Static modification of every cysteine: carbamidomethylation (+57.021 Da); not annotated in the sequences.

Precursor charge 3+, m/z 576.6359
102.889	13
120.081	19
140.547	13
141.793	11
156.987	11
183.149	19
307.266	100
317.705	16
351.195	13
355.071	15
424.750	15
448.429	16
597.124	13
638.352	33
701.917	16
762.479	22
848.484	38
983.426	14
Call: M[+15.9949]TLEEFLPIYSQIK (0.60)
Observed mass: 1726.886 Da
Marked peaks:
  848.484 y7+
  638.352 y5+
  120.081 immonium F
  424.750 y7++

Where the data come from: Taxonomy: Ixodes ricinus. Experimental condition: material: whole tick protein extract (pooled ticks). Protease used: trypsin. The measurements used Q Exactive HF as the mass spectrometer and HCD for fragmentation.